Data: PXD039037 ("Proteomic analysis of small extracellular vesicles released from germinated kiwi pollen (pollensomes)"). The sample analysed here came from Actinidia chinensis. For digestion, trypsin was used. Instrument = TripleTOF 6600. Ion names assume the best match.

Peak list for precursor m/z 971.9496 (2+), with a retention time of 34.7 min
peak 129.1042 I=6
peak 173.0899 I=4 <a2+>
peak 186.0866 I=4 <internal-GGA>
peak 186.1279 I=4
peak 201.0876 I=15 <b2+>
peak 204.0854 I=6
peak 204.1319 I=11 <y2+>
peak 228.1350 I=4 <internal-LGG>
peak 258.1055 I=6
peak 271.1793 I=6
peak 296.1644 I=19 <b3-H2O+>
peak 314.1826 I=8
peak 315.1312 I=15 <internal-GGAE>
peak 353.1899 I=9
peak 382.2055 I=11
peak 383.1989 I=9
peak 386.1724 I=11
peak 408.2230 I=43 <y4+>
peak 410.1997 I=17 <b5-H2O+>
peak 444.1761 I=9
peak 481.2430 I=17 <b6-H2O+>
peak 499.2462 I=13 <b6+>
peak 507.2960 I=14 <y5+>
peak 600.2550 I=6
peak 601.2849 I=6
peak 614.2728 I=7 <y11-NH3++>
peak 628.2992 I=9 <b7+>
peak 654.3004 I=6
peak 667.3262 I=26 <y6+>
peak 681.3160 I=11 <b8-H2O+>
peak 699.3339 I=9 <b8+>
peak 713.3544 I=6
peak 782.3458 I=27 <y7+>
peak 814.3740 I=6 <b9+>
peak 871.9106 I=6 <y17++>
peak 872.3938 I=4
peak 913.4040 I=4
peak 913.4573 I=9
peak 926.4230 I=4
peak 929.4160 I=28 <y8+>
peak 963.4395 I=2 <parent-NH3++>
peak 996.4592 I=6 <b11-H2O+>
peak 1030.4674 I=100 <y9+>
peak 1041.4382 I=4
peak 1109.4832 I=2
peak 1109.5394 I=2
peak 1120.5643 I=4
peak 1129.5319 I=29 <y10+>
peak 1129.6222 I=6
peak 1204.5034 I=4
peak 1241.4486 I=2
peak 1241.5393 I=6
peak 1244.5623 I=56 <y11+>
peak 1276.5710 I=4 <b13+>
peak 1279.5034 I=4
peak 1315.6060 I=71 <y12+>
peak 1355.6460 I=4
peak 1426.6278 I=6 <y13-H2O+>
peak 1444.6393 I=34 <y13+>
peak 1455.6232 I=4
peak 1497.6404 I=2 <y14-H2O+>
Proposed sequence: EALGGAEADVTFDC(+57.02)VGFGK - 0.99
Modified residues: carbamidomethylation on C14; Molecular formula: C84H127N21O30S; Theoretical neutral mass: 1941.8778 Da; Mass error: +3.5 ppm; Backbone bonds with an ion: 12 of 18; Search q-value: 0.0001; Observed mass: 1941.885 Da; Residues whose order the peaks leave open: E1-A2, L3-A6, G16-F17, G18-K19